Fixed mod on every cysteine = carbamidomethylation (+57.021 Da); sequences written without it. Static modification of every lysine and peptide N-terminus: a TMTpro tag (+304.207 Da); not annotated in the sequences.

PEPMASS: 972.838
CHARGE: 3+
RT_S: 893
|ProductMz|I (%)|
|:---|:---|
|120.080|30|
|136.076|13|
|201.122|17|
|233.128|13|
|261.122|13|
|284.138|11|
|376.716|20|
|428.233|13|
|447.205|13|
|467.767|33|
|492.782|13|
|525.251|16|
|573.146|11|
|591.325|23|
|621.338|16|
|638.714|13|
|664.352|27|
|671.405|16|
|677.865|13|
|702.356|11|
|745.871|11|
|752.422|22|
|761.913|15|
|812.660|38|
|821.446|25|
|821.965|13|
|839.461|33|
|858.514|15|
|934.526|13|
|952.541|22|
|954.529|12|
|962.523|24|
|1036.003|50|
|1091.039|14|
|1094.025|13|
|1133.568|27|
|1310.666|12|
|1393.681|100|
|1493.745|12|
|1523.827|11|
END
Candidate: YNGISLFNNPVPYWEVQPATFR
Probability correct: 0.90
Modifications: only the fixed ones; Monoisotopic mass: 2915.4931 Da; Explained intensity: 51%; Cleavages seen: 6 of 21; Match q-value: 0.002; Taxon: Homo sapiens; Measured neutral mass: 2915.492 Da
Ion assignments: immonium F at 120.080, immonium Y at 136.076, int(IS) at 201.122, int(PY-CO) at 233.128, int(PY) at 261.122, int(PYW) at 447.205, y5+ at 591.325, b3-H2O+ at 621.338, y6-NH3+ at 702.356, b4+ at 752.422, b5-H2O+ at 821.446, b5+ at 839.461, b6-H2O+ at 934.526, b6+ at 952.541, y9+ at 1133.568, b9-NH3+ at 1310.666, y11+ at 1393.681, b11+ at 1523.827

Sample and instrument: Species: Homo sapiens. The sample: run type: fraction series; material: spinal cord tissue; extract: high-pH reversed-phase peptide fraction; fraction: 24. enzyme=trypsin. Fragmentation: HCD; instrument: Orbitrap Astral.